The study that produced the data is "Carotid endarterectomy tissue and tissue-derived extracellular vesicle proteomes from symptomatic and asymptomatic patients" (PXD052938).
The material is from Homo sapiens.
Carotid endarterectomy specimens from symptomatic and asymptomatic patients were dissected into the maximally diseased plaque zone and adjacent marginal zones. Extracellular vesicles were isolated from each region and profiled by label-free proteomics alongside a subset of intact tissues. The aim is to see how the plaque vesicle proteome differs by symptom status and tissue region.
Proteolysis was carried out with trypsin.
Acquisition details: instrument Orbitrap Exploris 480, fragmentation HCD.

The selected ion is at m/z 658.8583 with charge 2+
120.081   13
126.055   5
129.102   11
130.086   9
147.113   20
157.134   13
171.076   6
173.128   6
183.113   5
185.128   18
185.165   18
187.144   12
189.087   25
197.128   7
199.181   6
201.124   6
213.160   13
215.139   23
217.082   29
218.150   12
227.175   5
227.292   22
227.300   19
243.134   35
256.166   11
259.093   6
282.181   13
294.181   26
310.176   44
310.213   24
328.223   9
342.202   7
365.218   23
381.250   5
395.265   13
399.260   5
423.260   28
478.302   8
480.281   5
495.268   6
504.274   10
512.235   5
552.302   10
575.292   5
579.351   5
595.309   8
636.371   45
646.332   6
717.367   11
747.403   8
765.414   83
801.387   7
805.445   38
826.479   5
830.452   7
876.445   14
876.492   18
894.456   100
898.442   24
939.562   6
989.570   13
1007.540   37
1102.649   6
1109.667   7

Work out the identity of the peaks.
y1: 147.113
y2: 294.181
y3: 365.218
y4: 478.302
y5: 579.351
y6: 636.371
y7: 765.414
y8: 894.456
y9: 1007.540
y9^2: 504.274
b3: 310.176
b4: 423.260
b5: 552.302
y1-18: 129.102
y1-17: 130.086
y7-18: 747.403
y8-18: 876.445
y9-18^2: 495.268
a2: 183.113
a3: 282.181
a4: 395.265
internal-VL-28: 185.165
internal-TI-28: 187.144
internal-TI-18: 197.128
internal-VL: 213.160
internal-TI: 215.139
internal-LE: 243.134
internal-EE: 259.093
internal-VLE: 342.202
F immonium: 120.081

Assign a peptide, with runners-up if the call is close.
(pyro)-QVVLEEGTIAFK [almost certain, 99%]
Probably co-isolated: IAALQAFADQLIAAGHYAK (3+, m/z 658.03): b2 185.128, y2 218.150, b3 256.166, y5 575.292, y6 646.332, y7 717.367, y8 830.452